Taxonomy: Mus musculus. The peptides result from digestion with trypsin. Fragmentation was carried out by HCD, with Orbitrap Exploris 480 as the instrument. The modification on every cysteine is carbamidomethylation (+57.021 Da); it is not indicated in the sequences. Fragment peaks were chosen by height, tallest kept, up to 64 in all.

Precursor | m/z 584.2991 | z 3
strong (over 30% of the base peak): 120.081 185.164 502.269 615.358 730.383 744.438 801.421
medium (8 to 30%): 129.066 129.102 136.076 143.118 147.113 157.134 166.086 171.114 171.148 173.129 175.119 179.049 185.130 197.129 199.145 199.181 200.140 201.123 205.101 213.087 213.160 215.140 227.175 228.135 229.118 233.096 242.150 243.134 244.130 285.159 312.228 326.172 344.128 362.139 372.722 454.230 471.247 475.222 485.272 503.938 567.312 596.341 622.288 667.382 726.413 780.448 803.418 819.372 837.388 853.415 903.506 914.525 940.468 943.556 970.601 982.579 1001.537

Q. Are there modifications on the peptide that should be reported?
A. No modifications to list.

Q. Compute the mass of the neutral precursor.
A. It comes to 1749.875 Da, via (m/z − 1.00728) × 3.

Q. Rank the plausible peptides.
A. MTELFQSLADLNNVR
Probability: 0.99

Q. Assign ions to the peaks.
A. 120.08 (imm(F)); 175.12 (y1); 205.10 (a2); 233.10 (b2); 344.13 (b3-18); 362.14 (b3); 475.22 (b4); 502.27 (y4); 615.36 (y5); 622.29 (b5); 730.38 (y6); 801.42 (y7); 819.37 (b7-18); 837.39 (b7); 1001.54 (y9)

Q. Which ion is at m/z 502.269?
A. Ion y4 is the peak at m/z 502.269: the last 4 residues (NNVR), charge 1+.